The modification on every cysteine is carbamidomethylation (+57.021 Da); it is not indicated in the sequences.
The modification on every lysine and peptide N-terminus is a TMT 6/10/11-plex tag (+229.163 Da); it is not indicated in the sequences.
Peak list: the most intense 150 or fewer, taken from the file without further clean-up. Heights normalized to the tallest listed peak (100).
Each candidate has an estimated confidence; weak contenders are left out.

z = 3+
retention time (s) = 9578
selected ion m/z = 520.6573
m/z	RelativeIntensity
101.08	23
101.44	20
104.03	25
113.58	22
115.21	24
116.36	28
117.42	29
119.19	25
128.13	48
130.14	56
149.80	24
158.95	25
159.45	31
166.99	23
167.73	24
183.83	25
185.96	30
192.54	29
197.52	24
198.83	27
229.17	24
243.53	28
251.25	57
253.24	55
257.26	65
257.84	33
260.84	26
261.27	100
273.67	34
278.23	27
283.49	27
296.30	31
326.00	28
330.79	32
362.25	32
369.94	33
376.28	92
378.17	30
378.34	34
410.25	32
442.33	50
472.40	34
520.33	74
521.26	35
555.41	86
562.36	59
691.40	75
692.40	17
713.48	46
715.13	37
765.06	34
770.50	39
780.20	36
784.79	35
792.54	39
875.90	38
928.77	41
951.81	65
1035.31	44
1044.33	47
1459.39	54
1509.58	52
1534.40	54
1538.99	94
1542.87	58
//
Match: LVLASGVEWK - 99%
Mods: only the fixed ones; Explained intensity: 22%; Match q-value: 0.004
Fragment assignments: y1 (376.28), y2 (562.36), y3 (691.40), b2 (442.33), b3 (555.41), b5 (713.48), b6 (770.50), reporter ion (128.13), reporter ion (130.14), y3 iso1 (692.40)

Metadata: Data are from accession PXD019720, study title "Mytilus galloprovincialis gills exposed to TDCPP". Sampled organism(s): Mytilus galloprovincialis. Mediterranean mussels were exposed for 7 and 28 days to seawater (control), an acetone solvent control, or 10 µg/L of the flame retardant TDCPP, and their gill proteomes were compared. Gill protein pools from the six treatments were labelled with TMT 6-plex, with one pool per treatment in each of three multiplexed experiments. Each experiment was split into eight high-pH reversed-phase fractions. Proteolysis was carried out with trypsin. Measurements were performed with LTQ Orbitrap Elite as the instrument.